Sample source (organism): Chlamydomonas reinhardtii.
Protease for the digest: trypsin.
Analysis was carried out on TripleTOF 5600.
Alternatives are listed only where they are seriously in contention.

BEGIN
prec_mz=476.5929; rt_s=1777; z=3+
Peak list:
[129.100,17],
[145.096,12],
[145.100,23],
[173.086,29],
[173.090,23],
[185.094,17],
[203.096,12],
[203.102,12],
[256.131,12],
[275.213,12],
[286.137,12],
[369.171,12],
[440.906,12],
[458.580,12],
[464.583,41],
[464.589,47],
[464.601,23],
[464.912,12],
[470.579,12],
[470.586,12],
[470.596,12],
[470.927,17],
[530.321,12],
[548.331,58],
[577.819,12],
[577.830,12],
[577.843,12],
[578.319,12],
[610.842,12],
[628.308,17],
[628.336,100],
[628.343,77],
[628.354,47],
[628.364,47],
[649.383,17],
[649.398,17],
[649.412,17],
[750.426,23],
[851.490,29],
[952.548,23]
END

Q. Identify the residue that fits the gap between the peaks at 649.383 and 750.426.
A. The separation is 101.043, consistent with threonine (T) at residue mass 101.048.

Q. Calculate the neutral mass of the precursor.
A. 1426.757 Da, the result of (m/z minus 1.00728) times 3.

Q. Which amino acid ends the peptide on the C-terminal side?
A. K, that is, lysine.

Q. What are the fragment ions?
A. a2 = 145.10, b2 = 173.09, b3-H2O = 256.13, y2 = 275.21, p-H2O^3 = 470.59, y5-H2O = 530.32, y5 = 548.33, y11^2 = 577.82, y11^2 iso1 = 578.32, y12^2 = 628.34, y6 = 649.38, y7 = 750.43, y8 = 851.49, y9 = 952.55

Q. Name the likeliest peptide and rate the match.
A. ATTTTTTTTATTKK (confidence 0.99)